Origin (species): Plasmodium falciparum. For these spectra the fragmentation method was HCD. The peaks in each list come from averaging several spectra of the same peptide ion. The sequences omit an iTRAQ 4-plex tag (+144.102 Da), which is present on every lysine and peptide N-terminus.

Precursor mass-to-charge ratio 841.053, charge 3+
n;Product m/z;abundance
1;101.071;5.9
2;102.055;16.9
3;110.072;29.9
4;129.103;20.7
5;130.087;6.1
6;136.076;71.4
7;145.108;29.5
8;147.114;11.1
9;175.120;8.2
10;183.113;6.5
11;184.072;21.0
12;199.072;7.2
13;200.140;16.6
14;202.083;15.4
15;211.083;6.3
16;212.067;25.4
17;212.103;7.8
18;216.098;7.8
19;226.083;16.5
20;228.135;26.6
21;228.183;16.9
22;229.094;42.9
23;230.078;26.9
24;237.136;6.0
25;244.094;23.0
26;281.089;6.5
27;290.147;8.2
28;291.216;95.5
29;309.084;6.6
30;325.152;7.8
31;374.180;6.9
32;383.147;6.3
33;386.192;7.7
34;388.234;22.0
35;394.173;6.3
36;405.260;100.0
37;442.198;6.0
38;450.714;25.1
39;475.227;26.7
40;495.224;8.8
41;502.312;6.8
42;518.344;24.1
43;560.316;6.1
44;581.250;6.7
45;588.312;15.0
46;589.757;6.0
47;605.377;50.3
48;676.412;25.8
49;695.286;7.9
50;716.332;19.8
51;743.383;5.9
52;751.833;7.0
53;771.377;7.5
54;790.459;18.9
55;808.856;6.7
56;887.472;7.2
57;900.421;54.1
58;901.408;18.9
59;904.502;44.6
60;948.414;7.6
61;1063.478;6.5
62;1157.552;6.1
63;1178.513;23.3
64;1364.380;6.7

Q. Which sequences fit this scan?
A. {"ESNIS(+79.97)NEYDNNINNASINK": "99%"}

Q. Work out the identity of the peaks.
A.
  291.216 y1
  405.260 y2
  518.344 y3
  605.377 y4
  676.412 y5
  790.459 y6
  904.502 y7
  475.227 b3
  588.312 b4
  388.234 y2-17
  887.472 y7-17
  771.377 b6-98
  900.421 b7-98
  1063.478 b8-98
  1178.513 b9-98
  560.316 a4
  184.072 SN-18 internal
  200.140 NI-28 internal
  202.083 SN internal
  216.098 NE-28 internal
  226.083 NE-18 internal
  228.135 NI internal
  229.094 NN internal
  230.078 DN internal
  244.094 NE internal
  281.089 IS(+79.97) internal
  102.055 Imm-E
  136.076 Imm-Y
  145.108 intact tag

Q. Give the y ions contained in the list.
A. y1, y2, y3, y4, y5, y6 and y7.

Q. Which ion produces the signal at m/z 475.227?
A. Peak at m/z 475.227, assigned b3: the first 3 residues (ESN), charge 1+.